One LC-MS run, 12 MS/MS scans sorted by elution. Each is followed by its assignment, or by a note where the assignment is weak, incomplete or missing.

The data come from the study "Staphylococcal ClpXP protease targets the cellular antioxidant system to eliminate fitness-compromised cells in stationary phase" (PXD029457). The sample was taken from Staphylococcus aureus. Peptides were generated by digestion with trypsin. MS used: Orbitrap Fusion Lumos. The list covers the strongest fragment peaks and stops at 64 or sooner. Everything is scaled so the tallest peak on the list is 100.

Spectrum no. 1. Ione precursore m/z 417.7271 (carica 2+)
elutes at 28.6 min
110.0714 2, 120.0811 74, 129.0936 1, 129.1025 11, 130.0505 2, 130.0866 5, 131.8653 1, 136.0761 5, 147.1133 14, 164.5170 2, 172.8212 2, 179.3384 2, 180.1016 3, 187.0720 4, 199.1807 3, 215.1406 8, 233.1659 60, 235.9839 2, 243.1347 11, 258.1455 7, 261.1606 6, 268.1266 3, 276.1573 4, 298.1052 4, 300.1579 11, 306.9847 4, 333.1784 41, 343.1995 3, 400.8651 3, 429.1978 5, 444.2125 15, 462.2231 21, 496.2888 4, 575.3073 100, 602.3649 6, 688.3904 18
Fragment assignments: nothing assigned
Peptide: no peptide assigned

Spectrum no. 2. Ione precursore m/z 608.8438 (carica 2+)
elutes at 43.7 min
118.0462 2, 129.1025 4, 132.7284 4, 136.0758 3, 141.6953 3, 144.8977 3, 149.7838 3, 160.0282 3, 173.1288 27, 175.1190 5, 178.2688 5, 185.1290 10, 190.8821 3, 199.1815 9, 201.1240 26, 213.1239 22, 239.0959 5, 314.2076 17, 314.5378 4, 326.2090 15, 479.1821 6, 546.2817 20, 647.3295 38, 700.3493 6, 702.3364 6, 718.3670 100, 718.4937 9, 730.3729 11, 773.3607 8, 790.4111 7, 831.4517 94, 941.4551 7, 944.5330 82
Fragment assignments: nothing assigned
Peptide: unidentified

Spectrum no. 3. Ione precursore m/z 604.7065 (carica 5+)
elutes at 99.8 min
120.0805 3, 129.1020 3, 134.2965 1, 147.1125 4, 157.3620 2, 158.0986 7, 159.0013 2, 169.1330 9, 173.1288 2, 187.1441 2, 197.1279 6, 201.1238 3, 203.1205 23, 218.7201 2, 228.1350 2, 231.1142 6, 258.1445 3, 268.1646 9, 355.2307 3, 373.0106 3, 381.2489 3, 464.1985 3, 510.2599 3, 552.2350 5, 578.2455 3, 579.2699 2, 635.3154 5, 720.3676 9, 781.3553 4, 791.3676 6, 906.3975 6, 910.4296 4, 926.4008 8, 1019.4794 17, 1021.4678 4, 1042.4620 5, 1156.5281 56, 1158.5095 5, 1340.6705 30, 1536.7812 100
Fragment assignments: 120.08 [imm. F], 129.10 [y1-H2O], 147.11 [y1], 169.13 [int. PV-CO], 197.13 [int. PV], 203.12 [a2], 228.14 [int. LN], 231.11 [b2], 258.14 [y2-H2O], 268.16 [int. PVA], 381.25 [int. IPVA], 510.26 [y4], 579.27 [y5-H2O], 635.32 [y11^2], 720.37 [y13^2], 791.37 [y7], 906.40 [y8], 1019.48 [y9], 1042.46 [b9], 1156.53 [b10], 1340.67 [y12], 1536.78 [y14]
Peptide: MVEGLM[Oxidation]HDLNITIPVAIHLDHGSSFEK, 0.85; or M[Oxidation]VEGLMHDLNITIPVAIHLDHGSSFEK, 0.05
The fragments leave the site open.
Elemental formula: C133H211N35O41S2 | Organism: Staphylococcus aureus

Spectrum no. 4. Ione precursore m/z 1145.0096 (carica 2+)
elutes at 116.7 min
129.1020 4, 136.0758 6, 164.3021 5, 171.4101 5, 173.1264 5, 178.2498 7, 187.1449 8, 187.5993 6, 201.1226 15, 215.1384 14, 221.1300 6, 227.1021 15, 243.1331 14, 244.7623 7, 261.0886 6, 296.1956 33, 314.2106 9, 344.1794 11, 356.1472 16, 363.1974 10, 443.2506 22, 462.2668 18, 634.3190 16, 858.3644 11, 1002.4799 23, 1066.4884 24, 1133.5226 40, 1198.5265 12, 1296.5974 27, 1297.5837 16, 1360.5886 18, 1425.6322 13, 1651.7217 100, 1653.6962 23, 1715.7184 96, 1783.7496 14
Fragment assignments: 136.08 [imm. Y], 173.13 [a2], 187.14 [int. TI-CO], 201.12 [b2], 215.14 [int. TI], 227.10 [int. PE], 243.13 [int. IE], 261.09 [int. EM], 296.20 [b3-H2O], 314.21 [b3], 344.18 [int. TIE], 356.15 [int. PEE], 363.20 [y3], 443.25 [b4], 462.27 [y4], 634.32 [y6], 858.36 [y15^2], 1002.48 [y10-CH4SO], 1066.49 [y10], 1133.52 [y11-CH4SO], 1296.60 [y12-CH4SO], 1360.59 [y12], 1425.63 [y13-CH4SO], 1651.72 [y15-CH4SO], 1715.72 [y15]
Peptide: VTIEMPEEYMGDIM[Oxidation]GDVTSR, 0.90
Elemental formula: C95H153N23O36S3

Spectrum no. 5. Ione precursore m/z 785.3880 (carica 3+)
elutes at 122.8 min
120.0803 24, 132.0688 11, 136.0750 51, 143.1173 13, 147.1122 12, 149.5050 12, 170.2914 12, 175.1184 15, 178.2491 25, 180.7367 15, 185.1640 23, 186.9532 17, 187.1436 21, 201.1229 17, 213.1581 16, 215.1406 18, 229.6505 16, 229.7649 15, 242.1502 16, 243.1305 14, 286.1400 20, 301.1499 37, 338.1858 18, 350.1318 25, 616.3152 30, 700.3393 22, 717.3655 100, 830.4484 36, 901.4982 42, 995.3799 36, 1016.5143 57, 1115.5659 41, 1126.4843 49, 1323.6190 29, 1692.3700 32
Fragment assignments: 120.08 [imm. F], 136.08 [imm. Y], 175.12 [y1], 185.16 [int. IV-CO], 187.14 [int. LT-CO], 213.16 [int. IV], 215.14 [int. LT], 243.13 [y4-NH3^2], 286.14 [int. VDA], 350.13 [b3], 616.32 [y5], 700.34 [y6-NH3], 717.37 [y6], 830.45 [y7], 901.50 [y8], 995.38 [b10-H2O], 1016.51 [y9], 1115.57 [y10], 1126.48 [b11]
Peptide: YEGFGPSGSMLIVDALTNNVNR, 0.90
Elemental formula: C102H160N28O34S | Organism: Staphylococcus aureus

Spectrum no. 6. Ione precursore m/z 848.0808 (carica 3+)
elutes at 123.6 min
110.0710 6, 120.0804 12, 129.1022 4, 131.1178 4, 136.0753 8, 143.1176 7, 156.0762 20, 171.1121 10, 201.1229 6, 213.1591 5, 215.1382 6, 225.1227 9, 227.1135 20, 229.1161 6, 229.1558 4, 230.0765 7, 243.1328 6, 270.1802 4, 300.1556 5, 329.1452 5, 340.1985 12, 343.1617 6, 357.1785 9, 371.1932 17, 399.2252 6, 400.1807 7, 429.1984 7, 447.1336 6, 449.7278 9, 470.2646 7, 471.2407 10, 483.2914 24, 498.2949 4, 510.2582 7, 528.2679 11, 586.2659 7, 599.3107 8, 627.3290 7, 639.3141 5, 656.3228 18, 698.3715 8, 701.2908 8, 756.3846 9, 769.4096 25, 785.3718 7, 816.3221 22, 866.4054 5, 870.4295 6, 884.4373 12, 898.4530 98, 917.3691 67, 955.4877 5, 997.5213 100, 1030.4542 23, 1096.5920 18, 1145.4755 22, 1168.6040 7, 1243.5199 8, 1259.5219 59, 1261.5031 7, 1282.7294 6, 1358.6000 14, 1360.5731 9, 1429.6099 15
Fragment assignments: nothing assigned
Peptide: no confident match

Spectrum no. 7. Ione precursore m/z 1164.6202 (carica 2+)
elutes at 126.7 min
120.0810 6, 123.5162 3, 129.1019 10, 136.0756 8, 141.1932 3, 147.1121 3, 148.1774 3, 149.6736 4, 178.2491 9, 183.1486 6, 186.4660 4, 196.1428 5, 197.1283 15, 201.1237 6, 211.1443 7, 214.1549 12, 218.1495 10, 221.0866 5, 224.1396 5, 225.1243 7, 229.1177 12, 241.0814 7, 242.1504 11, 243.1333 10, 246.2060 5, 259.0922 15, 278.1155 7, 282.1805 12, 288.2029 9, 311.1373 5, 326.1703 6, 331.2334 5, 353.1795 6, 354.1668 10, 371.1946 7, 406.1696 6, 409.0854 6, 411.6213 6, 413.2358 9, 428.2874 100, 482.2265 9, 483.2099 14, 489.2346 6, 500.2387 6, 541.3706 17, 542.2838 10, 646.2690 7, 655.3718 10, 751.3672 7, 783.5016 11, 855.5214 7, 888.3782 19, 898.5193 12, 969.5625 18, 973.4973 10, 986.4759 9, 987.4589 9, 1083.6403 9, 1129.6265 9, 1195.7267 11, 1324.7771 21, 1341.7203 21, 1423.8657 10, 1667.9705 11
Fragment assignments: 129.10 [y1-H2O], 136.08 [imm. Y], 147.11 [y1], 183.15 [int. LP-CO], 201.12 [y2-NH3], 211.14 [int. LP], 214.15 [a2], 218.15 [y2], 224.14 [b2-H2O], 225.12 [b2-NH3], 229.12 [int. VE], 241.08 [int. EE-H2O], 242.15 [b2], 243.13 [int. LE], 259.09 [int. EE], 278.12 [int. YN], 282.18 [int. PLA], 331.23 [y3], 353.18 [b3-H2O], 354.17 [b3-NH3], 371.19 [b3], 406.17 [int. YNQ], 428.29 [y4], 482.23 [b4-H2O], 483.21 [b4-NH3], 500.24 [b4], 541.37 [y5], 646.27 [b5-NH3], 783.50 [y7], 888.38 [b7-NH3], 898.52 [y8], 969.56 [y9], 986.48 [b8-H2O], 987.46 [b8-NH3], 1195.73 [y11], 1324.78 [y12], 1423.87 [y13]
Peptide: QLEEYNQVELLADLELPLAK, 0.99
Elemental formula: C105H170N24O35

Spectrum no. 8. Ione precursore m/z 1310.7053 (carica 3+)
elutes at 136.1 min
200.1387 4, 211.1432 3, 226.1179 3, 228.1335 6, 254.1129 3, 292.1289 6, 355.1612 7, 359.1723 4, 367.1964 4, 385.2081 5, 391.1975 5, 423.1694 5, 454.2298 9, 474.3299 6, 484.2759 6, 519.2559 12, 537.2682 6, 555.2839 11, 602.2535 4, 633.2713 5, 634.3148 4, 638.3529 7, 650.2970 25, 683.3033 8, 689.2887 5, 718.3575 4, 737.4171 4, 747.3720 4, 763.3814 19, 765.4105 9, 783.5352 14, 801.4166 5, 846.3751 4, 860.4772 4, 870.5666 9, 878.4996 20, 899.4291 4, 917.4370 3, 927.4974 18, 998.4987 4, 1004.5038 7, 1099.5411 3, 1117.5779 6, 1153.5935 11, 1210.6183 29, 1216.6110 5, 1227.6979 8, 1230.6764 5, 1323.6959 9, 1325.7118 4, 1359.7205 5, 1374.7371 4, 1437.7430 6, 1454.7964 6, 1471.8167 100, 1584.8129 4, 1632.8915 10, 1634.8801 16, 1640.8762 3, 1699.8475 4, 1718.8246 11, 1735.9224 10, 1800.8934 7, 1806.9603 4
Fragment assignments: 200.14 [a2], 211.14 [int. IP], 226.12 [int. PQ], 228.13 [b2], 292.13 [int. YQ], 355.16 [int. PQE], 359.17 [int. PFN], 385.21 [int. IPSS], 391.20 [b3], 423.17 [int. YQM], 454.23 [int. PQEV], 474.33 [y4], 484.28 [int. PSSLV], 519.26 [b4], 602.25 [int. PFNNE], 633.27 [b5-NH3], 650.30 [b5], 689.29 [int. PFNNES], 763.38 [b6], 783.54 [y7], 870.57 [y8], 1216.61 [b10], 1227.70 [y11], 1454.80 [y13-NH3], 1471.82 [y13], 1634.88 [y14], 1640.88 [b14], 1735.92 [y15], 1806.96 [y16]
Peptide: NIYQMIPQEVTPLIPSSLVATYPFNNESPIVTLIK, 0.90
Elemental formula: C182H289N41O53S
Likely also present: EMEDLGFTDFNLGPEPEFFLFK (2+), giving 927.50 [y7], 1153.59 [y9], 1210.62 [y10], 1323.70 [y11], 1437.74 [y12], 1584.81 [y13], 1699.85 [y14], 1800.89 [y15]

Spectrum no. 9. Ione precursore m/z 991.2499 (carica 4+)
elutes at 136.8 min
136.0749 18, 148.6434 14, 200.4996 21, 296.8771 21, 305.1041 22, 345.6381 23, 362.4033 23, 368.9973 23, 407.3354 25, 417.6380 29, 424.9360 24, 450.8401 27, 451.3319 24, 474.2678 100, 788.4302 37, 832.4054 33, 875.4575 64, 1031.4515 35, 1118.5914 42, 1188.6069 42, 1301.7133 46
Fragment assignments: nothing assigned
Peptide: unassigned

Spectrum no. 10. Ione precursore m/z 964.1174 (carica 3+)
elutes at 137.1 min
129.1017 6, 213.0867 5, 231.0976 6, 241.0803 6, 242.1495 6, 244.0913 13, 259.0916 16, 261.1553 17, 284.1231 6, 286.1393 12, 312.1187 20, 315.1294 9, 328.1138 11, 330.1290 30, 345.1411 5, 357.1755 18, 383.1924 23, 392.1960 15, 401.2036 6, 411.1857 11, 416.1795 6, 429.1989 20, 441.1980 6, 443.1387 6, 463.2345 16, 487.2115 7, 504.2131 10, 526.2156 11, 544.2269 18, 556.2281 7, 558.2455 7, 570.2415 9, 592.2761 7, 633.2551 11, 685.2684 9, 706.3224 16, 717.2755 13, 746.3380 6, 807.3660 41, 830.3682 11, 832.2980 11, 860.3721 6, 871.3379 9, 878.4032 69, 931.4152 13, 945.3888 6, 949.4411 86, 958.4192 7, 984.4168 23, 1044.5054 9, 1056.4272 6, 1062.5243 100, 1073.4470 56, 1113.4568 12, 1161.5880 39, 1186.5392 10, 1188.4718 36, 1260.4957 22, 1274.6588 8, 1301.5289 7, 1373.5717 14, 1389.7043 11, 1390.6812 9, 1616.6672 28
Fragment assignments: 129.10 [y1-H2O], 213.09 [int. DP], 231.10 [a2], 241.08 [b2-H2O], 242.15 [int. LQ], 244.09 [int. QD], 259.09 [b2], 261.16 [y2], 286.14 [int. AVD], 312.12 [b3-H2O], 315.13 [int. NEA], 328.11 [int. DPD], 330.13 [b3], 345.14 [int. TNE], 357.18 [int. LQD], 383.19 [int. AVDP], 392.20 [y3], 401.20 [a4], 411.19 [b4-H2O], 416.18 [int. ATNE], 429.20 [b4], 441.20 [int. PDDI], 443.14 [int. DPDD], 463.23 [y4], 504.21 [int. M[Oxidation]LQD], 526.22 [b5-H2O], 544.23 [b5], 570.24 [int. PDDIE], 592.28 [y5], 706.32 [y6], 717.28 [int. PDDIEM[Oxidation]], 807.37 [y7], 871.34 [b8], 878.40 [y8], 949.44 [y9], 984.42 [b9], 1044.51 [y10-H2O], 1062.52 [y10], 1113.46 [b10], 1161.59 [y11], 1260.50 [b11], 1373.57 [b12], 1389.70 [y13], 1616.67 [b14]
Peptide: EEAVDPDDIEM[Oxidation]LQDLVLAATNEAMNK, 0.99
Elemental formula: C120H196N30O48S2 | Organism: Staphylococcus aureus

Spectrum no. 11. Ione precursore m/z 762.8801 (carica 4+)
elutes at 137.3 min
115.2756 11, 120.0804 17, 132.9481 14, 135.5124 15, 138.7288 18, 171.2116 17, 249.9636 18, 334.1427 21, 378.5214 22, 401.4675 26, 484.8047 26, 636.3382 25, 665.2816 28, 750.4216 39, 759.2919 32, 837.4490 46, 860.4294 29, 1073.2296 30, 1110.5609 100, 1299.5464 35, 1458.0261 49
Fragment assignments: 120.08 [imm. F], 334.14 [int. EFG], 665.28 [b6], 750.42 [y8], 837.45 [y9], 860.43 [b8-NH3], 1110.56 [y11]
Peptide: STFNNTIVTITDEFGNALSWSSAGALGFK, 0.60; or anything else, 0.40

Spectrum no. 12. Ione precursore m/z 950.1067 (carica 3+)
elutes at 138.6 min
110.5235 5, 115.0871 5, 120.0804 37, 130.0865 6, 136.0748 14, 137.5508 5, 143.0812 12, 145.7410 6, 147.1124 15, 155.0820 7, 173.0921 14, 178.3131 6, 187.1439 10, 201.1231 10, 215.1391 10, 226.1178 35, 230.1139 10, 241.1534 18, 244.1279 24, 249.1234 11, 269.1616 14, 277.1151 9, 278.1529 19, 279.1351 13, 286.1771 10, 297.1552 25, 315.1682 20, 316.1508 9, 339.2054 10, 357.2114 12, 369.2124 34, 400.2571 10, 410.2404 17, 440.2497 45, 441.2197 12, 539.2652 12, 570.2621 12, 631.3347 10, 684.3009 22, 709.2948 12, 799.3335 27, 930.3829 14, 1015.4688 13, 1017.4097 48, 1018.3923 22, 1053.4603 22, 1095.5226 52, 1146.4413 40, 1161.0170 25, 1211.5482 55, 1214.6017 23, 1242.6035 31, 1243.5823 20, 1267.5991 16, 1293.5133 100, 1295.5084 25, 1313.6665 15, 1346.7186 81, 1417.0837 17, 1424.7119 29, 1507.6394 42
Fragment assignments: nothing assigned
Peptide: unidentified